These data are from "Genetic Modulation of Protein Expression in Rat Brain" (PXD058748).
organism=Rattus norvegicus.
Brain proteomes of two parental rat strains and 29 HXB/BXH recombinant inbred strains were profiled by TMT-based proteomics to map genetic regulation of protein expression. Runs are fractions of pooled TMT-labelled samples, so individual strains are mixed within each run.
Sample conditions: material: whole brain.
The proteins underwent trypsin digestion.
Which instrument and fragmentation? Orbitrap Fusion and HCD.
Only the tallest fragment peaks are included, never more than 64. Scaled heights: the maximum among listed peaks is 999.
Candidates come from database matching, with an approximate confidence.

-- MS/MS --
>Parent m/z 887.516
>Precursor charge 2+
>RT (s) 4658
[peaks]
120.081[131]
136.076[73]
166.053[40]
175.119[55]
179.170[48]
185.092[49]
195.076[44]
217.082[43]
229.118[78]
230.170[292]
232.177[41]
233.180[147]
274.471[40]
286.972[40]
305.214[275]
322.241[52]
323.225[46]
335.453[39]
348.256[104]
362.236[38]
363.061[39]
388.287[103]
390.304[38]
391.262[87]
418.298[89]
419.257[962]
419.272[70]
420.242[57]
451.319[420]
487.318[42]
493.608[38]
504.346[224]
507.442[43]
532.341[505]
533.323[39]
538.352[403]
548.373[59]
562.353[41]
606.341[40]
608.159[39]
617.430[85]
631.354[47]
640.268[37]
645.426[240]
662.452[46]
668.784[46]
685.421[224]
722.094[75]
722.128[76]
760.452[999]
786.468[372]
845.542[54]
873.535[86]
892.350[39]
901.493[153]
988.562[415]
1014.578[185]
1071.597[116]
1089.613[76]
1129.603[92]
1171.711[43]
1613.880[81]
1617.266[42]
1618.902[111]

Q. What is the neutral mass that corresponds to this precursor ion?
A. 1773.017 Da; that is (m/z − 1.00728) times 2.

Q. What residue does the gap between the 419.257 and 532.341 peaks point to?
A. The two peaks differ by 113.084; this matches leucine or isoleucine (L/I), residue mass 113.084.

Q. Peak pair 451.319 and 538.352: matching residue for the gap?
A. Peak-to-peak difference 87.033; matches serine (S), residue mass 87.032.

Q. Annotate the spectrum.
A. 451.319 is y1 +K(tmtpro), 538.352 is y2 +S, 685.421 is y3 +F, 786.468 is y4 +T, 901.493 is y5 +D, 1014.578 is y6 +L, 1129.603 is y7 +D, 419.257 is b1 +(tmtpro)-N, 532.341 is b2 +L, 645.426 is b3 +L, 760.452 is b4 +D, 873.535 is b5 +L, 988.562 is b6 +D, 1089.613 is b7 +T, 1071.597 is b7-H2O, 391.262 is a1, 504.346 is a2, 617.430 is a3, 845.542 is a5, 217.082 is int(DT), 229.118 is int(LD), 120.081 is imm(F), 305.214 is cleaved tag

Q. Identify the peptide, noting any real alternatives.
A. (tmtpro)-NLLDLDTFSK(tmtpro)
Assignment confidence: very high

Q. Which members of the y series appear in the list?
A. y1, y2, y3, y4, y5, y6 and y7.

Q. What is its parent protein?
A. Copine-9 (Cpne9, Q5BJS7), residues 24 to 33.